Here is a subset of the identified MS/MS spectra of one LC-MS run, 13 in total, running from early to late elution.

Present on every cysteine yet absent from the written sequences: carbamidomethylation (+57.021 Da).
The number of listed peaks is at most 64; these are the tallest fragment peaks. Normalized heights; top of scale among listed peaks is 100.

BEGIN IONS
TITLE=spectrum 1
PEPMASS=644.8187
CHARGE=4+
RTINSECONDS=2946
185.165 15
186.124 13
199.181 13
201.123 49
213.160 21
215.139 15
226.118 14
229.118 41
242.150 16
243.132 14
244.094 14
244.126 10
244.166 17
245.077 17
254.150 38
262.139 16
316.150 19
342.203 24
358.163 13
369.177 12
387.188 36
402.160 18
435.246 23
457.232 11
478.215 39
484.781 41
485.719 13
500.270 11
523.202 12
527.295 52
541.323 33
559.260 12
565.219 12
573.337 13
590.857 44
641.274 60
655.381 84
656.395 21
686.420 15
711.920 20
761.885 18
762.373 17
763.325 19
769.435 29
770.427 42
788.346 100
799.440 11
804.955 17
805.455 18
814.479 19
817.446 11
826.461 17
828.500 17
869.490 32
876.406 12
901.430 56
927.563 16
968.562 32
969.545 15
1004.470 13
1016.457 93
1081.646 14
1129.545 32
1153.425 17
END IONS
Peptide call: ASNEYGTDEADIEVIVVDKPGTPR picked at isotope +1, very strong
Matched intensity: 41%
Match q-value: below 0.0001
Protein's organism: Psylliodes chrysocephalus
Residues the ladder does not order: A1-E4, G6-E9, I12-E13, P20-R24
Peaks accounted for: 342.203: internal IEV, 358.163: internal DIE, 402.160: b4, 435.246: y8^2, 457.232: internal DIEV, 484.781: y9^2, 527.295: y5, 541.323: y10^2, 565.219: b5, 590.857: y11^2, 655.381: y6, 711.920: y13^2, 769.435: y14^2, 770.427: y7, 804.955: y15^2, 805.455: y15^2 13C, 869.490: y8, 968.562: y9, 1016.457: b19-17^2, 1081.646: y10, 1153.425: b11

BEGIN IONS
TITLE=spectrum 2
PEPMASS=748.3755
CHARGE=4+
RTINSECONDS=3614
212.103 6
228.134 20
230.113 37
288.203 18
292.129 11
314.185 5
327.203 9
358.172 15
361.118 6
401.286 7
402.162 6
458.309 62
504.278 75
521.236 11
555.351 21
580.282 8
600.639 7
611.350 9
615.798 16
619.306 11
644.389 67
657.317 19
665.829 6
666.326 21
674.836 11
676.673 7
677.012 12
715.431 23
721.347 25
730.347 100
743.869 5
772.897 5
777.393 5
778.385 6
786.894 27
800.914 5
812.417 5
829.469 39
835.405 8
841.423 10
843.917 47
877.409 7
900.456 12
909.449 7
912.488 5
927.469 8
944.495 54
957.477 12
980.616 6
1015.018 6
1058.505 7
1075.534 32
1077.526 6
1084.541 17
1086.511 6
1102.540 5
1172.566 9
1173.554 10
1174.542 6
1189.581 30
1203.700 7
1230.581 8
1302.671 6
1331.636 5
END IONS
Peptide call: TQQYKPHEFATQINLNMDNAWGILR picked at isotope +2, very strong
Matched intensity: 72%
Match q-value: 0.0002
Protein's organism: Psylliodes chrysocephalus
Residues the ladder does not order: T1-Q2, K5-F9, L24-R25
Peaks accounted for: 212.103: b2-18, 228.134: internal IN, 230.113: b2, 288.203: y2, 292.129: internal QY, 314.185: y5-17^2, 358.172: b3, 361.118: internal NMD, 401.286: y3, 458.309: y4, 521.236: b4, 580.282: b9^2, 600.639: b15^3, 615.798: b10^2, 644.389: y5, 657.317: b11-18^2, 666.326: b11^2, 715.431: y6, 721.347: b12-18^2, 730.347: b12^2, 778.385: b13-17^2, 786.894: b13^2, 829.469: y7, 835.405: b14-17^2, 843.917: b14^2, 900.456: b15^2, 927.469: y8-17, 944.495: y8, 957.477: b16^2, 1058.505: y9-17, 1075.534: y9, 1189.581: y10, 1230.581: b10, 1302.671: y11, 1331.636: b11

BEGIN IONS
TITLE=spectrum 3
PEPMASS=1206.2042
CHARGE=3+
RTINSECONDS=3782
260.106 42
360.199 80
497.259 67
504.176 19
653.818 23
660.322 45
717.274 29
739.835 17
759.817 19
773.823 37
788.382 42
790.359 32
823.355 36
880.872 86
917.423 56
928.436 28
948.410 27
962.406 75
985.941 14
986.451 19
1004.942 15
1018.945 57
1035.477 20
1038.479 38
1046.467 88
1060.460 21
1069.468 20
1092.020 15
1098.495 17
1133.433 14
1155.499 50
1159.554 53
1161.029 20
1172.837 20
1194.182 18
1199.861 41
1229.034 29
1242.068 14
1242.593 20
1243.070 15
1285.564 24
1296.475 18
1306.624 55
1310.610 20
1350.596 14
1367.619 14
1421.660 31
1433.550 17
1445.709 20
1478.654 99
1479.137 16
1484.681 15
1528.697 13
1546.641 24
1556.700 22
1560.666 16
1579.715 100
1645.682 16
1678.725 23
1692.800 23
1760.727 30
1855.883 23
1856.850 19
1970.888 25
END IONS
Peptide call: VCEDGSSFNHYHLVDYLTGDFLEEQYHGQR picked at isotope +1, very strong
Matched intensity: 86%
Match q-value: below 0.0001
Protein's organism: Psylliodes chrysocephalus
Residues the ladder does not order: E3-D4, G5-S6, S7-F8, G28-R30
Peaks accounted for: 260.106: b2, 360.199: y3, 497.259: y4, 504.176: b4, 653.818: y10^2, 660.322: y5, 717.274: b12^2, 739.835: y12^2, 773.823: b13^2, 788.382: y6, 790.359: y13^2, 823.355: b14^2, 880.872: b15^2, 917.423: y7, 928.436: y15^2, 962.406: b16^2, 985.941: y16^2, 986.451: y16^2 13C, 1018.945: b17^2, 1035.477: y17^2, 1046.467: y8, 1060.460: b18-18^2, 1069.468: b18^2, 1092.020: y18^2, 1133.433: b10, 1155.499: b20^2, 1159.554: y9, 1172.837: y29^3, 1199.861: precursor-18^3, 1229.034: b21^2, 1242.068: y20^2, 1285.564: b22^2, 1296.475: b11, 1306.624: y10, 1310.610: y21^2, 1367.619: y22^2, 1421.660: y11, 1433.550: b12, 1478.654: y12, 1484.681: y24^2, 1546.641: b13, 1556.700: y26^2, 1579.715: y13, 1645.682: b14, 1678.725: y28^2, 1692.800: y14, 1760.727: b15, 1855.883: y15, 1970.888: y16

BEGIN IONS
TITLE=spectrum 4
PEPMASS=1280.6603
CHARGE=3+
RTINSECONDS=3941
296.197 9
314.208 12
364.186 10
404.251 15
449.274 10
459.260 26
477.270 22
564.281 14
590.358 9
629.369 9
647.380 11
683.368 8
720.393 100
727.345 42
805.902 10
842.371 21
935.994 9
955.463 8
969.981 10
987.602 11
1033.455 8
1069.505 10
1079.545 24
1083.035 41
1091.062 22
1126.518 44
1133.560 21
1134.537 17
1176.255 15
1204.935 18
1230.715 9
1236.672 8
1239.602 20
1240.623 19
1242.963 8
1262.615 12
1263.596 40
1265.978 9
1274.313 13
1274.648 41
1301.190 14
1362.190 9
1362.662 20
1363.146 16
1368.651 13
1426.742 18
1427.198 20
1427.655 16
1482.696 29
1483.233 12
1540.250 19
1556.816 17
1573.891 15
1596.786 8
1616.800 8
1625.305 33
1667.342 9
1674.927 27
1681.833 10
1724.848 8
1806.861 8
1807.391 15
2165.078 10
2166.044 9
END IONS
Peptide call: LISYIGLNLKDETITPELTNKNEIGNIDYCGVTK picked at isotope +1, very strong
Matched intensity: 62%
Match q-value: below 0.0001
Protein's organism: Psylliodes chrysocephalus
Residues the ladder does not order: L1-S3, T13-I14, P16-E17, L18-T19, G31-K34
Peaks accounted for: 296.197: b3-18, 314.208: b3, 364.186: internal ISY, 404.251: y4, 449.274: a4, 459.260: b4-18, 477.270: b4, 564.281: y5, 590.358: b5, 629.369: b6-18, 647.380: b6, 727.345: y6, 805.902: y14^2, 842.371: y7, 955.463: y8, 969.981: y17^2, 987.602: b9, 1069.505: y9, 1083.035: y19^2, 1126.518: y10, 1133.560: y20^2, 1230.715: b11, 1239.602: y11, 1240.623: y22^2, 1274.313: precursor-18^3, 1274.648: precursor-17^3, 1362.662: y24^2, 1368.651: y12, 1482.696: y13, 1483.233: y26^2, 1540.250: y27^2, 1556.816: b28^2, 1573.891: b14, 1596.786: y28^2, 1616.800: y29-17^2, 1625.305: y29^2, 1674.927: b15, 1681.833: y30^2, 1724.848: y15, 2165.078: y19

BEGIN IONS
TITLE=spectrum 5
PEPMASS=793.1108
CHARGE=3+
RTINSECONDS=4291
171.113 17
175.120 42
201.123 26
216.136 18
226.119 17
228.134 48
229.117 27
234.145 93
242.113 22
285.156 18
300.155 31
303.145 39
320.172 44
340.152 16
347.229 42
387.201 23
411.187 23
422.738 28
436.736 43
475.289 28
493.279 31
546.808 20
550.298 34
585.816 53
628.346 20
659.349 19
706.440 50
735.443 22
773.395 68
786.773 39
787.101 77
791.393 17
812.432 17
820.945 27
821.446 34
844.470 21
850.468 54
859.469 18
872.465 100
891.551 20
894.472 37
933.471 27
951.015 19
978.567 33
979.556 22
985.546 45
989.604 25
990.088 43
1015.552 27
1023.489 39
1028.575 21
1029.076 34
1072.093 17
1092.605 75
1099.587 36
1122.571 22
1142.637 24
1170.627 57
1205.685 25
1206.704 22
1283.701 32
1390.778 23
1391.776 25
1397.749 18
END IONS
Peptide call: YRPLENVLNAINKDFIQLSK picked at isotope +2, very strong
Matched intensity: 71%
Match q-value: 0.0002
Protein's organism: Psylliodes chrysocephalus
Residues the ladder does not order: Y1-R2, P3-E5, S19-K20
Peaks accounted for: 201.123: internal LS, 216.136: y2-18, 228.134: internal LN, 234.145: y2, 303.145: b2-17, 320.172: b2, 347.229: y3, 387.201: b6^2, 436.736: b7^2, 475.289: y4, 493.279: b8^2, 546.808: y9^2, 550.298: b9^2, 585.816: b10^2, 659.349: b5, 735.443: y6, 773.395: b6, 786.773: precursor-17^3, 787.101: precursor-17^3 13C, 812.432: b14-17^2, 820.945: b14^2, 821.446: b14^2 13C, 844.470: a7, 850.468: y7, 872.465: b7, 894.472: b15^2, 951.015: b16^2, 978.567: y8, 985.546: b8, 1028.575: y18^2, 1029.076: y18^2 13C, 1092.605: y9, 1099.587: b9, 1142.637: a10, 1170.627: b10, 1205.685: y10, 1283.701: b11, 1390.778: y12, 1391.776: y12 13C, 1397.749: b12

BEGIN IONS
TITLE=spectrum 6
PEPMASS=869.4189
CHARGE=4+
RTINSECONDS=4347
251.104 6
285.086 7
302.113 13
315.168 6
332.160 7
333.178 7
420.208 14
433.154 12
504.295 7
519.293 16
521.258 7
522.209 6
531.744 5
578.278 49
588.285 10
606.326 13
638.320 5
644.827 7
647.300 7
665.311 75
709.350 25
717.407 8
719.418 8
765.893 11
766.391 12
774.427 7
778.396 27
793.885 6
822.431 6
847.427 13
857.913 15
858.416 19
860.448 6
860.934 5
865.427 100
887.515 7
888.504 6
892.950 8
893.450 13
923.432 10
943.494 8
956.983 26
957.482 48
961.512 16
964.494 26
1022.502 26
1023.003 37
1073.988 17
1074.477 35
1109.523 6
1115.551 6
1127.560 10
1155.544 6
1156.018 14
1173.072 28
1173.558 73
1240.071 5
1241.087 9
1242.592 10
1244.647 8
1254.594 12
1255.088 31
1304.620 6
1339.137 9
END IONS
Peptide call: VVPHAGGVGLCEMVQHLQMWDYVSLSGTSEGK picked at isotope +3, strong
Matched intensity: 59%
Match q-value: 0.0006
Protein's organism: Psylliodes chrysocephalus
Residues the ladder does not order: V1-A5, G6-V8, C11-L17, E30-K32
Peaks accounted for: 302.113: internal WD, 315.168: y3-18, 333.178: y3, 420.208: y4, 433.154: internal MWD, 504.295: b5, 521.258: y5, 578.278: y6, 638.320: b18^3, 647.300: y7-18, 665.311: y7, 717.407: b8, 774.427: b9, 778.396: y8, 847.427: y9-18, 865.427: y9, 887.515: b10, 892.950: b17^2, 893.450: b17^2 13C, 956.983: b18^2, 957.482: b18^2 13C, 964.494: y10, 1022.502: b19^2, 1023.003: b19^2 13C, 1115.551: b20^2, 1127.560: y11, 1242.592: y12, 1254.594: b22^2, 1255.088: b22^2 13C, 1339.137: b24-17^2

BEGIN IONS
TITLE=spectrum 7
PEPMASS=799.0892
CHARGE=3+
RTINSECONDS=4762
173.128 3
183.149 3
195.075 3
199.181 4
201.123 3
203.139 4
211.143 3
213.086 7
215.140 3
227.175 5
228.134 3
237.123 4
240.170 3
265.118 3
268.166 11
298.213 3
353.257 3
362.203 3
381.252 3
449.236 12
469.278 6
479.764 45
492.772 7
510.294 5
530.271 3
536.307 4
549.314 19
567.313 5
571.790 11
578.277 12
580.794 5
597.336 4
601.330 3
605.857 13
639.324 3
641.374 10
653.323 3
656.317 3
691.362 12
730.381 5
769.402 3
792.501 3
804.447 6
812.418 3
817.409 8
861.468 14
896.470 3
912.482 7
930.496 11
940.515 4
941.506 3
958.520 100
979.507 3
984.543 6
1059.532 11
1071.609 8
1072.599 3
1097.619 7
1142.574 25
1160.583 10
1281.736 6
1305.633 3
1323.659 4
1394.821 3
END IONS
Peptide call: YPIINESIETYLPGLIESSQK picked at isotope +1, very strong
Matched intensity: 71%
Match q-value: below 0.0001
Protein's organism: Psylliodes chrysocephalus
Residues the ladder does not order: Y1-N5, S19-K21
Peaks accounted for: 173.128: internal SI-28, 183.149: internal PI-28, 199.181: internal II-28, 201.123: internal SI, 211.143: internal PI, 227.175: internal II, 228.134: internal IN, 237.123: internal TY-28, 265.118: internal TY, 268.166: internal LPG, 362.203: y3, 381.252: internal LPGL, 449.236: y4, 469.278: b4-18, 479.764: y9^2, 510.294: internal PGLIE, 536.307: y10^2, 567.313: internal PIINE, 578.277: y5, 601.330: b5, 691.362: y6, 730.381: b6, 804.447: y7, 817.409: b7, 861.468: y8, 912.482: b8-18, 930.496: b8, 940.515: y9-18, 958.520: y9, 1059.532: b9, 1071.609: y10, 1142.574: b10-18, 1160.583: b10, 1305.633: b11-18, 1323.659: b11

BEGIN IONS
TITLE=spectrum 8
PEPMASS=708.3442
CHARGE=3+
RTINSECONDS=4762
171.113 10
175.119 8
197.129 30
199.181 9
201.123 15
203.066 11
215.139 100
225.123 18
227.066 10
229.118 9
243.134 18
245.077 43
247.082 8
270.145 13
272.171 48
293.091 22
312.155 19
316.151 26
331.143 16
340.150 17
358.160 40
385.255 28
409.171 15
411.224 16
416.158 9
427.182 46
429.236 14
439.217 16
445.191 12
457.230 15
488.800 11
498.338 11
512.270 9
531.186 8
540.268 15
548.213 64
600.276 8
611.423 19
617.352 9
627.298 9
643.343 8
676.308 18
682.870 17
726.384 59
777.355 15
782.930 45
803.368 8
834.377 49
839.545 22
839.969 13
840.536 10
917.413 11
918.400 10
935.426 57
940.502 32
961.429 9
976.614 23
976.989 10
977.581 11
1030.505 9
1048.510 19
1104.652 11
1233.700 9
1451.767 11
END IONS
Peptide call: EDLVSTVCGLLTGTKPSACN picked at isotope +1, very strong
Matched intensity: 37%
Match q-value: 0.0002
Protein's organism: Psylliodes chrysocephalus
Residues the ladder does not order: E1-D2, S5-G9, P16-A18, C19-N20
Peaks accounted for: 227.066: b2-18, 245.077: b2, 293.091: y2, 331.143: internal CGL, 340.150: b3-18, 358.160: b3, 416.158: internal PSAC, 429.236: a4, 439.217: b4-18, 457.230: b4, 531.186: y5-17, 548.213: y5, 627.298: b6-18, 676.308: y6, 777.355: y7, 834.377: y8, 917.413: y9-18, 918.400: y9-17, 935.426: y9, 961.429: b9, 1030.505: y10-18, 1048.510: y10

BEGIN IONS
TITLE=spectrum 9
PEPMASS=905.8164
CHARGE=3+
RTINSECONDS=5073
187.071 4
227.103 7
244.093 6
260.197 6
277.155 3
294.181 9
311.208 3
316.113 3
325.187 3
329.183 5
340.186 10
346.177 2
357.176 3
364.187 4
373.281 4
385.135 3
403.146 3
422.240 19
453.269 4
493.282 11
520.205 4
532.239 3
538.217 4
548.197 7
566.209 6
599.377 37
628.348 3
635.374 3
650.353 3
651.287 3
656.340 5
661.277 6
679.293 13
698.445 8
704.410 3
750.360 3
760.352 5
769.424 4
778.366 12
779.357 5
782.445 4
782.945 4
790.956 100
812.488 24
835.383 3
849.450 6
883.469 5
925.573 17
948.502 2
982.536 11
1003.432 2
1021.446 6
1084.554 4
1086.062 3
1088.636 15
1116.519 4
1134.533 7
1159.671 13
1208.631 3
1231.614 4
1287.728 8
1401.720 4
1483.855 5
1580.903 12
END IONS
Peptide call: ADESYLVGEGLPPVQAYLNVPEIIK picked at isotope +1, very strong
Matched intensity: 82%
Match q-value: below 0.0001
Protein's organism: Psylliodes chrysocephalus
Residues the ladder does not order: A1-D2, E9-G10, P13-V14, P21-E22, I24-K25
Peaks accounted for: 187.071: b2, 227.103: internal PE, 244.093: internal GEG, 260.197: y2, 277.155: internal YL, 294.181: internal PPV, 316.113: b3, 325.187: internal PVQ, 340.186: internal PEI, 346.177: internal SYL-18, 357.176: internal GEGL, 364.187: internal SYL, 373.281: y3, 385.135: b4-18, 403.146: b4, 422.240: internal PPVQ, 453.269: internal PEII, 538.217: a5, 548.197: b5-18, 566.209: b5, 599.377: y5, 656.340: internal PPVQAY, 661.277: b6-18, 679.293: b6, 698.445: y6, 760.352: b7-18, 778.366: b7, 782.445: y14-17^2, 782.945: y14-17^2 13C, 790.956: y14^2, 812.488: y7, 835.383: b8, 925.573: y8, 1003.432: b10-18, 1021.446: b10, 1088.636: y9, 1116.519: b11-18, 1134.533: b11, 1159.671: y10, 1287.728: y11, 1483.855: y13, 1580.903: y14

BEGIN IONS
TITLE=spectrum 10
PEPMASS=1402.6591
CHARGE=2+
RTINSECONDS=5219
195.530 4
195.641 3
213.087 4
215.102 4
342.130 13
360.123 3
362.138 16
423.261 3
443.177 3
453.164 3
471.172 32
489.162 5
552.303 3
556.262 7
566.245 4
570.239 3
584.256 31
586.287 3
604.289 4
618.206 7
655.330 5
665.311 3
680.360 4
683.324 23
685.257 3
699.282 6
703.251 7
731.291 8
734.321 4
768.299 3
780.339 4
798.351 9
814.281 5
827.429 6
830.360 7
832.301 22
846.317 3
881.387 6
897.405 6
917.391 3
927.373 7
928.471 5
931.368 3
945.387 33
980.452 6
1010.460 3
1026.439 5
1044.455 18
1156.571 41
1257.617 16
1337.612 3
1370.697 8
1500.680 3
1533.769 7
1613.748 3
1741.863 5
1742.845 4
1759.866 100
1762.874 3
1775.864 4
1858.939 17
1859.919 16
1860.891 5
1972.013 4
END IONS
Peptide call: DVM(ox)PDEEIVPEYLTPMTFQEYLK picked at isotope +1, very strong
Matched intensity: 75%
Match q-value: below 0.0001
Protein's organism: Psylliodes chrysocephalus
Residues the ladder does not order: D1-V2, P4-E7, P10-E11, P15-M16, Y21-K23
Peaks accounted for: 213.087: internal PD, 215.102: b2, 342.130: internal PDE, 360.123: internal M(ox)PD, 362.138: b3, 423.261: y3, 471.172: internal PDEE, 489.162: internal M(ox)PDE, 552.303: y4, 584.256: internal PDEEI, 680.360: y5, 683.324: internal PDEEIV, 734.321: internal PMTFQE, 827.429: y6, 832.301: b7, 881.387: b8-64, 917.391: a8, 927.373: b8-18, 928.471: y7, 945.387: b8, 980.452: b9-64, 1026.439: b9-18, 1044.455: b9, 1156.571: y9, 1257.617: y10, 1370.697: y11, 1533.769: y12, 1741.863: y14-18, 1742.845: y14-17, 1759.866: y14, 1858.939: y15, 1972.013: y16

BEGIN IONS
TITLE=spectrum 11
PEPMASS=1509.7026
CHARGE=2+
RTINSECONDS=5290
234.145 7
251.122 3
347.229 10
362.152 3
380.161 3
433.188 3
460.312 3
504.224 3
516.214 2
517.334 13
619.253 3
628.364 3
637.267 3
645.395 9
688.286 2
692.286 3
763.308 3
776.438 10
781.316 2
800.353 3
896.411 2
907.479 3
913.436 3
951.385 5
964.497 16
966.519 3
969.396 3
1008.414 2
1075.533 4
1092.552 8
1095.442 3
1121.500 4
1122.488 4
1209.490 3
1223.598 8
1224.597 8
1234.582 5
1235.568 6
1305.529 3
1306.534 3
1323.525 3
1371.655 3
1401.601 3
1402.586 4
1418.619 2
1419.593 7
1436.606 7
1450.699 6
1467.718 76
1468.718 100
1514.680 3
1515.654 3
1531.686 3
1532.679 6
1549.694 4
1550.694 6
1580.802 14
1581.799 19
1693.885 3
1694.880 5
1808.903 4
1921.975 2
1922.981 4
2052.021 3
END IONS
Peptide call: MFTAGEGSGQENNLLPFMQGMMQGLLSK picked at isotope +2, very strong
Matched intensity: 85%
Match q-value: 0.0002
Protein's organism: Psylliodes chrysocephalus
Residues the ladder does not order: M1-T3, A4-E6, G7-S8, G9-E11, P16-F17, S27-K28
Peaks accounted for: 234.145: y2, 251.122: a2, 347.229: y3, 362.152: b3-18, 380.161: b3, 433.188: b4-18, 460.312: y4, 517.334: y5, 619.253: b6-18, 628.364: y6-17, 637.267: b6, 645.395: y6, 692.286: internal PFMQGM, 763.308: b8-18, 776.438: y7, 781.316: b8, 907.479: y8, 964.497: y9, 1075.533: y10-17, 1092.552: y10, 1095.442: b11, 1209.490: b12, 1223.598: y11, 1224.597: y11 13C, 1305.529: b13-18, 1306.534: b13-18 13C, 1323.525: b13, 1418.619: b14-18, 1419.593: b14-17, 1436.606: b14, 1450.699: y13-17, 1467.718: y13, 1468.718: y13 13C, 1531.686: b15-18, 1532.679: b15-17, 1549.694: b15, 1550.694: b15 13C, 1580.802: y14, 1581.799: y14 13C, 1693.885: y15, 1694.880: y15 13C, 1921.975: y17, 1922.981: y17 13C

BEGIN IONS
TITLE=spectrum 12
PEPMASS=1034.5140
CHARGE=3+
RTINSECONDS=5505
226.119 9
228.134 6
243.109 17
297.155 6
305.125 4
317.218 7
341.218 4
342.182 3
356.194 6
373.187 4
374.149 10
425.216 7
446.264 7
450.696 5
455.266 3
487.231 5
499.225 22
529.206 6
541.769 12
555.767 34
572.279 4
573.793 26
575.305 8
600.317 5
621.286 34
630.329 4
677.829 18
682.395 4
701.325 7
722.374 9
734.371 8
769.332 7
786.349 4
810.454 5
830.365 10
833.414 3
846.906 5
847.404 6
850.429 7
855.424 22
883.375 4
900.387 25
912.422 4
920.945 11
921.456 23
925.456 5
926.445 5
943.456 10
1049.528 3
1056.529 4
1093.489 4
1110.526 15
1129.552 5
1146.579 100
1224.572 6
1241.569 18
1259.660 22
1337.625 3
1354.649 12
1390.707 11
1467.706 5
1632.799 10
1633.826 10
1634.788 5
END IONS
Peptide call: MPDNAGSINPLMLINQMLPQAQFEEIGK picked at isotope +2, strong; else PMDNAGSINPLMLINQMLPQAQFEEIGK picked at isotope +2, very weak
Matched intensity: 63%
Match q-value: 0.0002
Protein's organism: Psylliodes chrysocephalus
Residues the ladder does not order: M1-A5, G6-I8, P10-L11, N15-Q16, I26-K28
Peaks accounted for (first sequence): 226.119: internal PQ, 228.134: internal IN, 243.109: internal NQ, 297.155: internal PQA, 317.218: y3, 341.218: internal LIN, 342.182: internal PLM, 356.194: internal INQ, 373.187: internal QML, 374.149: internal NQM, 425.216: internal PQAQ, 446.264: y4, 455.266: internal PLML, 487.231: internal INQM, 529.206: b5, 572.279: internal PQAQF, 573.793: y10^2, 575.305: y5, 630.329: y11^2, 682.395: internal PLMLIN, 701.325: internal PQAQFE, 722.374: y6, 786.349: b8, 833.414: y7-17, 850.429: y7, 883.375: b9-17, 900.387: b9, 921.456: y8, 1049.528: y9, 1093.489: b11-17, 1110.526: b11, 1129.552: y10-17, 1146.579: y10, 1241.569: b12, 1259.660: y11, 1337.625: b13-17, 1354.649: b13, 1390.707: y12, 1632.799: y14

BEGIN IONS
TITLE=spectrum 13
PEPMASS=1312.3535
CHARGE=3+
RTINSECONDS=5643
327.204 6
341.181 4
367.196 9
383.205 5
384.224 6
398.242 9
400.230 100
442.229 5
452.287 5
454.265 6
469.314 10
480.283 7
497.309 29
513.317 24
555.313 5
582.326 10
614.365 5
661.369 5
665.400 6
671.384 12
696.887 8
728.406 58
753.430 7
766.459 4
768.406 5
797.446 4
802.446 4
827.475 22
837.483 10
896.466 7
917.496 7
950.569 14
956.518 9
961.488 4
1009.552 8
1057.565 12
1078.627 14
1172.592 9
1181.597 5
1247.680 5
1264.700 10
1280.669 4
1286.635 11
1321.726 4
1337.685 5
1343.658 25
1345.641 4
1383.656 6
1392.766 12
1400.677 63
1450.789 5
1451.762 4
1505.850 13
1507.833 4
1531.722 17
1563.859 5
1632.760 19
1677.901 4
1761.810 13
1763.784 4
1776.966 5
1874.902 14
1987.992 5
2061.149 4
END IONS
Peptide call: QVVGLPATAIQWGAIGDVGLILETMGGNDTEVGGTLPQR picked at isotope +1, very strong
Matched intensity: 83%
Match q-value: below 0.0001
Protein's organism: Psylliodes chrysocephalus
Residues the ladder does not order: Q1-V3, P6-A7, T8-A9, G16-D17, G19-L20, P37-R39
Peaks accounted for: 327.204: b3, 341.181: internal PATA, 367.196: b4-17, 383.205: y3-17, 384.224: b4, 400.230: y3, 454.265: internal PATAI, 469.314: a5, 480.283: b5-17, 497.309: b5, 513.317: y4, 582.326: internal PATAIQ, 614.365: y5, 665.400: b7, 671.384: y6, 728.406: y7, 827.475: y8, 837.483: b9, 950.569: b10, 956.518: y9, 1057.565: y10, 1078.627: b11, 1172.592: y11, 1247.680: b12-17, 1264.700: b12, 1286.635: y12, 1321.726: b13, 1343.658: y13, 1383.656: y14-17, 1392.766: b14, 1400.677: y14, 1505.850: b15, 1531.722: y15, 1632.760: y16, 1677.901: b17, 1761.810: y17, 1776.966: b18, 1874.902: y18, 1987.992: y19

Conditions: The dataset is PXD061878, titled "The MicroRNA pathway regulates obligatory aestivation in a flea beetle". The sample analysed here came from Psylliodes chrysocephalus. Sample conditions: material: whole body, adult females (pool of 4). enzyme=trypsin. The peptide ions were fragmented by HCD; the mass spectrometer was Q Exactive.